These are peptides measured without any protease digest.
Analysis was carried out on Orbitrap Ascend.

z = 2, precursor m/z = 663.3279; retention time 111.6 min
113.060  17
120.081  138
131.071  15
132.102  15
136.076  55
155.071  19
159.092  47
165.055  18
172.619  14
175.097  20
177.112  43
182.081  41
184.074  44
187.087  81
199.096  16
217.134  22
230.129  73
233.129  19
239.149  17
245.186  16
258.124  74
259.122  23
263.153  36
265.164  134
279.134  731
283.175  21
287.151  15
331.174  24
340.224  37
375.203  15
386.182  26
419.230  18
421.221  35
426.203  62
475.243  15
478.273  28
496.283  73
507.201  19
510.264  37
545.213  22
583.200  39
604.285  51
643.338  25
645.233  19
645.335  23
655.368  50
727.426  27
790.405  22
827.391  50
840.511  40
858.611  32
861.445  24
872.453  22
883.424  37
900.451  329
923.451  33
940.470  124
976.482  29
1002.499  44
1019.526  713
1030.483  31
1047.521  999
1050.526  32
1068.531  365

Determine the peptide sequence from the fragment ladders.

A precursor at m/z 663.3279 with charge 2+ means a neutral mass of 1324.641 Da.

y ladder from the C-terminus, baseline water + proton = 19.018:
y1 182.081: +163.063 = Y
y2 279.134: +97.053 = P
y3 426.203: +147.069 = F
y ion 827.391: +401.188 = residues left unassigned
y ion 940.470: +113.079 = L/I
y ion 1068.531: +128.061 = Q
Whole peptide (MH+) minus the last y ion: 257.12 = perhaps A + W, or E + Q (order unknown)

Beginning at a proton (1.007), read the b ions from the N-terminus:
b2 258.124: +257.117 = perhaps A + W, or E + Q (order unknown)
b3 386.182: +128.058 = Q
b5 655.368: +269.186 = perhaps L/I + R (order unknown)
b7 900.451: +245.083 = perhaps M + N (order unknown)
b8 1047.521: +147.070 = F
From the final b ion to the whole peptide (MH+ minus water): 260.12 = perhaps L/I + M(+15.99), or P + Y (order unknown)

Between the cleavages of b 655.368 and y 827.391, by the precursor mass: 156.10 = R

What the steps support is [257.117 Da]QLR[245.083 Da]FPY; they leave the rest open. Read L as L or I.

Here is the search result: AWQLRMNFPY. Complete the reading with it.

The gap of 257.117 is AW, calculated 257.116.
The gap of 245.083 is MN, calculated 245.083.
The peptide's calculated mass is 1324.639 Da.

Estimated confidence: 99%
Fragment matches: y1 at 182.081; y2 at 279.134; y3 at 426.203; y6 at 827.391; y7 at 940.470; y8 at 1068.531; b2 at 258.124; b3 at 386.182; b5 at 655.368; b7 at 900.451; b8 at 1047.521; y7-NH3 at 923.451; b7-NH3 at 883.424; a2 at 230.129; a7 at 872.453; a8 at 1019.526; imm F at 120.081; imm Y at 136.076; imm W at 159.092